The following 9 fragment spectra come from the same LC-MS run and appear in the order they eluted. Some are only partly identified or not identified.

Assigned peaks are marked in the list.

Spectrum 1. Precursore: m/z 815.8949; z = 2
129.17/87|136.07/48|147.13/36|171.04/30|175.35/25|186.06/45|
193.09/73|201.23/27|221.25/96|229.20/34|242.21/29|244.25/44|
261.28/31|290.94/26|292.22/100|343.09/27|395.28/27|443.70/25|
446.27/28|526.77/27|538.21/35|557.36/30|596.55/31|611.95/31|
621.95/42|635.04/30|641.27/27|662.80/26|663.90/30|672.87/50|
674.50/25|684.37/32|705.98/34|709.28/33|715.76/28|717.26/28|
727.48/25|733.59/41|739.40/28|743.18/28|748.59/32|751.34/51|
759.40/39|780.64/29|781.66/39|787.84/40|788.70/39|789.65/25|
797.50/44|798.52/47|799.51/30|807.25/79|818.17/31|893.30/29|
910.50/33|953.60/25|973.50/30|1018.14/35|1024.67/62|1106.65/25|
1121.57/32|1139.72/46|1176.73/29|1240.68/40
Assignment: unassigned
Neutral mass: 1629.775 Da

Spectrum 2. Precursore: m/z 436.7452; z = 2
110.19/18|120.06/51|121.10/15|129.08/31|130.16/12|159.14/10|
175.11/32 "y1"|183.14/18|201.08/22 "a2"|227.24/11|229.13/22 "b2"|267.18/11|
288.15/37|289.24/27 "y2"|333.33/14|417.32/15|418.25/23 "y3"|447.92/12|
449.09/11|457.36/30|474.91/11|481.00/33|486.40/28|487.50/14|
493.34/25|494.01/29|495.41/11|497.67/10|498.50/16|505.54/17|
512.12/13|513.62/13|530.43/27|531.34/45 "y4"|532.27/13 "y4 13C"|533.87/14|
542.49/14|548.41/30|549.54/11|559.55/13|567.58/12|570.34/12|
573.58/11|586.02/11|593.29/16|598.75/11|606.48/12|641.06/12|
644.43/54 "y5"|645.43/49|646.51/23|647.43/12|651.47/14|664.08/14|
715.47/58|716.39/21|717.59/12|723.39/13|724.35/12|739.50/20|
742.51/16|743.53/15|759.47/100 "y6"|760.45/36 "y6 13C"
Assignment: IDIIENR
Chance of being right: 95%
Chemical formula: C37H65N11O13
Monoisotopic mass: 871.4763 Da
Explained intensity: 27%
Backbone bonds with an ion: 6 of 6
Protein match: Argininosuccinate synthase (argG, P57158)
Neutral mass: 871.476 Da
Residues the ladder does not order: none

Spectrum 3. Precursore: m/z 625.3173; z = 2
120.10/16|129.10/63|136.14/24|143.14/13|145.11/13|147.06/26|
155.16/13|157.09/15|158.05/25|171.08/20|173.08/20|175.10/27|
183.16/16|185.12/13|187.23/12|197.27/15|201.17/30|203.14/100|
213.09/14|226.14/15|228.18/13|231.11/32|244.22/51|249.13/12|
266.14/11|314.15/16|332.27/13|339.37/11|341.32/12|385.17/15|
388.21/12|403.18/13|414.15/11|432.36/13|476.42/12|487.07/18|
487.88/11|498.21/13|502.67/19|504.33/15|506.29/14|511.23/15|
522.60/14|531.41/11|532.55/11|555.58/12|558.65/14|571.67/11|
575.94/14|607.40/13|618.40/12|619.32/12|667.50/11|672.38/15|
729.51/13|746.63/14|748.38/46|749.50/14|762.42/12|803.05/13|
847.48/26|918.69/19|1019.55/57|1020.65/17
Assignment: not identified
Neutral mass: 1248.620 Da

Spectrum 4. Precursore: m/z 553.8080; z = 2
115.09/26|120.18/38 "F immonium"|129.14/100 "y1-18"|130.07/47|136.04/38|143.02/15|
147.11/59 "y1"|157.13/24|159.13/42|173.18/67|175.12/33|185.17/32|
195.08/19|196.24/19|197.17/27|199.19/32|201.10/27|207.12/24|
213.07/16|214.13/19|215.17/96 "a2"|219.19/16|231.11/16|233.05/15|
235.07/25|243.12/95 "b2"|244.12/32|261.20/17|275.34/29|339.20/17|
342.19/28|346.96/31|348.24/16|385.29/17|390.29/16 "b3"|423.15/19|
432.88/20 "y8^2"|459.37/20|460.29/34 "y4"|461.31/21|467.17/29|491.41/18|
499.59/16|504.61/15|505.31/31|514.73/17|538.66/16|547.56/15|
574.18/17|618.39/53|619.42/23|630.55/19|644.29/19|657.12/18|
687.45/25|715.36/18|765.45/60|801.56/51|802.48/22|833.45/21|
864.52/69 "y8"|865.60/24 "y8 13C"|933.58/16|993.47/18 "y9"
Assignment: LEFEAGISIK
Chance of being right: 80%
Neutral mass: 1105.601 Da

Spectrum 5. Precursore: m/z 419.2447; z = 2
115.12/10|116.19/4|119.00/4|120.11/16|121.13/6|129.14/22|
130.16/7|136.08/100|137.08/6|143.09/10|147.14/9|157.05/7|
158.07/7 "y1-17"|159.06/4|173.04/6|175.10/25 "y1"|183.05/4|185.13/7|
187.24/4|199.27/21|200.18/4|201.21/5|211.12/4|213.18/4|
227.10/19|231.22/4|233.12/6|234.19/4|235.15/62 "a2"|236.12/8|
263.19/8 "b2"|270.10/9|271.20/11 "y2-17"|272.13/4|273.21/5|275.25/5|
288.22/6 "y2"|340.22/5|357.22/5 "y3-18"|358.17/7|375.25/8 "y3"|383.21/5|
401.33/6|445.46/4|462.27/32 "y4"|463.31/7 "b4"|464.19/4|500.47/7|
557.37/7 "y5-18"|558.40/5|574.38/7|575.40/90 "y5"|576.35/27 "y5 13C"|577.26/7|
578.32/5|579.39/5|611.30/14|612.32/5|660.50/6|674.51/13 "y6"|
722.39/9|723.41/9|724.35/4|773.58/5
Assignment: YVISSLR
Chance of being right: 98%
Chemical formula: C38H64N10O11
Monoisotopic mass: 836.4756 Da
Explained intensity: 41%
Backbone bonds with an ion: 6 of 6
Protein match: Histidine biosynthesis bifunctional protein HisB (hisB, P57203)
Neutral mass: 836.475 Da
Residues the ladder does not order: none

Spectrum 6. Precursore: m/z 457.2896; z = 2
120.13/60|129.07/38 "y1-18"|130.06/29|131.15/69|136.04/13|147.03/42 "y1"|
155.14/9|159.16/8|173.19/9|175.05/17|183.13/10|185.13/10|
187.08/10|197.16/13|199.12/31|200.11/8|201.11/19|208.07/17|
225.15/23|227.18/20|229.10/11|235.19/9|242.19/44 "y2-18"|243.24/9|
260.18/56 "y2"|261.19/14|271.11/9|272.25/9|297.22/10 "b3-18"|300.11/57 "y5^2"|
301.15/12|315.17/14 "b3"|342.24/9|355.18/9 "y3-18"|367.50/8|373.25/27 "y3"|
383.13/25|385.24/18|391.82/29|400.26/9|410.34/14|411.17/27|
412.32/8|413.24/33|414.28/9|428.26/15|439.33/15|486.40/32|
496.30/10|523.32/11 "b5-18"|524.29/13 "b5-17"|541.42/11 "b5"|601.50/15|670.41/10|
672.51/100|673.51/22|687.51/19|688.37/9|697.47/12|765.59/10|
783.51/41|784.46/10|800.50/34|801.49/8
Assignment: KVSEPLLK
Chance of being right: 60%
Neutral mass: 912.565 Da

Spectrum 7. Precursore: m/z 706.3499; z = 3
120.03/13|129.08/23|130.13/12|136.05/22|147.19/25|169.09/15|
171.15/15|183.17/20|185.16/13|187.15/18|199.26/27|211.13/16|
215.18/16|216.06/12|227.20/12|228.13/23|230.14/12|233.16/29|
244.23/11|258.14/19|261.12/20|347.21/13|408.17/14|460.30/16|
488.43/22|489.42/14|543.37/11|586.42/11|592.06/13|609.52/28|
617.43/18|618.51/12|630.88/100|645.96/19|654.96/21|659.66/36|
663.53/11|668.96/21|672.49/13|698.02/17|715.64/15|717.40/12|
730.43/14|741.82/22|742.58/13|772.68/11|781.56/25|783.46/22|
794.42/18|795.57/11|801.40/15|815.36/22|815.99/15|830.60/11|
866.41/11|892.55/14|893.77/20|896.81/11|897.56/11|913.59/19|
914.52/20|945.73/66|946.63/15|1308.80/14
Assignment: none found
Neutral mass: 2116.028 Da

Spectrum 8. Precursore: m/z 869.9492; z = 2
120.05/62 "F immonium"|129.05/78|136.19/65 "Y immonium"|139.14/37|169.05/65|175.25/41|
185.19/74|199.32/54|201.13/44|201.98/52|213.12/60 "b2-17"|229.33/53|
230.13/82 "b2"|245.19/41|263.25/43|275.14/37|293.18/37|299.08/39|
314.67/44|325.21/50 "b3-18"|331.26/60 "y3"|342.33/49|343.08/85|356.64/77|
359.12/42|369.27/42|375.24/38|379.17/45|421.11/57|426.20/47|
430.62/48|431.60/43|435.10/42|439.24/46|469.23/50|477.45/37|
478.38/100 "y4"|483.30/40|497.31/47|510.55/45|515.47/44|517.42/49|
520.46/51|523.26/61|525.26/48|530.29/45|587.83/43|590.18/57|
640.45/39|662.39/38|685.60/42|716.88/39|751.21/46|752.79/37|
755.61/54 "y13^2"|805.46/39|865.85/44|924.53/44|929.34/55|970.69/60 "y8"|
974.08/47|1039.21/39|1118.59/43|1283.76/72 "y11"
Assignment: NDLIELATVEYFPSK
Chance of being right: 70%
Neutral mass: 1737.884 Da

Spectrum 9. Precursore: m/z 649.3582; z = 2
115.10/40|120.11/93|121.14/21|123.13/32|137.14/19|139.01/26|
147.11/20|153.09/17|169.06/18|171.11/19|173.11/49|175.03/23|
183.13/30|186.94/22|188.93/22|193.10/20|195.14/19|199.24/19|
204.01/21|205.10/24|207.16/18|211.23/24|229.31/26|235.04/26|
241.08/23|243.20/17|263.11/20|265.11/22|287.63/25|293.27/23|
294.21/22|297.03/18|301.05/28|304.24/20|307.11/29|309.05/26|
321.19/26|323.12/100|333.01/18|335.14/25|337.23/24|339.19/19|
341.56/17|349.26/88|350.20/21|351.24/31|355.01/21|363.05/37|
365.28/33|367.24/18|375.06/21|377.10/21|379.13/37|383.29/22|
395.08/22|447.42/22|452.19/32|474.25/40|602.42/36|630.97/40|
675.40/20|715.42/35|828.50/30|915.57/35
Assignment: unknown
Neutral mass: 1296.702 Da

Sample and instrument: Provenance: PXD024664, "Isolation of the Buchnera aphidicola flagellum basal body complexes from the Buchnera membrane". The sample was obtained from Buchnera aphidicola str. APS (Acyrthosiphon pisum). Tests a procedure to isolate flagellum basal body complexes from the membrane of the aphid endosymbiont Buchnera aphidicola. Samples were taken at five successive purification steps (lysate, pH 10, first spin, third spin, final pellet) and analysed by proteomics to follow the enrichment of flagellum-related proteins. Conditions of this sample: strain: APS (symbiont of Acyrthosiphon pisum); material: Buchnera cells isolated from pea aphids; host: Acyrthosiphon pisum line LSR1, 4th instar. The peptides come from proteins digested with trypsin. Mass spectrometer used: Orbitrap Fusion. The fragment scans are low resolution (about ±0.5 m/z).